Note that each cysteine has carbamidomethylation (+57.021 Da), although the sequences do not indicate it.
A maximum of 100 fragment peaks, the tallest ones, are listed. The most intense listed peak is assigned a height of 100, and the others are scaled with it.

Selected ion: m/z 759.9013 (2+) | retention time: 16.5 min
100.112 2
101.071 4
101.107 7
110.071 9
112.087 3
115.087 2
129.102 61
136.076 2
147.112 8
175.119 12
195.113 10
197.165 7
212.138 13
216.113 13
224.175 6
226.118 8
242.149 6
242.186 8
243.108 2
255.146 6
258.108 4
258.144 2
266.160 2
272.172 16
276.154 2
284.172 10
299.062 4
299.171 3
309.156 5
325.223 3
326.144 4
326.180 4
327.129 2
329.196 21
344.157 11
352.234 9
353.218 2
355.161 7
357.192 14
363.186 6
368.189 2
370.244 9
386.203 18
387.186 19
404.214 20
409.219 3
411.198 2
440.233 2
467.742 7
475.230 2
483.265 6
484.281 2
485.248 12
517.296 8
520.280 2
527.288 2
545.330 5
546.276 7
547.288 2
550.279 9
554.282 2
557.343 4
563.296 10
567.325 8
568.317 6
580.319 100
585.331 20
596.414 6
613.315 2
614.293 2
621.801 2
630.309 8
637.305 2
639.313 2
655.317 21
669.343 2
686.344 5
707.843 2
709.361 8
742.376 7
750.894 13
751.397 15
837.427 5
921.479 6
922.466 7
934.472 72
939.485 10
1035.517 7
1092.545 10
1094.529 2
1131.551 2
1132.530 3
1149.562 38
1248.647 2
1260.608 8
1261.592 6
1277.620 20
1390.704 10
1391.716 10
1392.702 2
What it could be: {"KLQGGTPQEPPNPR": 0.99}
PTMs: none; Elemental formula: C65H107N21O21; Matched intensity: 58%; Bonds covered: 12 of 13; Protein match: Kinesin light chain 2 (KLC2, Q9H0B6); Measured neutral mass: 1517.788 Da; Residues the ladder does not order: P11-N12
Annotated peaks: 175.12 = y1, 272.17 = y2, 483.27 = y4, 580.32 = y5, 709.36 = y6, 837.43 = y7, 934.47 = y8, 467.74 = y8++, 1035.52 = y9, 1092.55 = y10, 1149.56 = y11, 1277.62 = y12, 639.31 = y12++, 1390.70 = y13, 242.19 = b2, 370.24 = b3, 585.33 = b6, 939.49 = b9, 255.15 = y2-NH3, 563.30 = y5-NH3, 1131.55 = y11-H2O, 1132.53 = y11-NH3, 630.31 = y12-H2O++, 224.18 = b2-H2O, 352.23 = b3-H2O, 353.22 = b3-NH3, 567.33 = b6-H2O, 921.48 = b9-H2O, 922.47 = b9-NH3, 101.11 = a1, 557.34 = a6, 750.89 = precursor-H2O++, 751.40 = precursor-NH3++, 195.11 = int. PP, 226.12 = int. PQ, 242.15 = int. LQ, 243.11 = int. QGG, 258.11 = int. QE, 299.17 = int. LQG, 309.16 = int. PPN, 344.16 = int. QGGT, 355.16 = int. PQE, 101.07 = Q immonium, 112.09 = R-NH3 immonium, 1391.72 = y13 iso1

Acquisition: Source species: Homo sapiens. Fragmentation technique: HCD.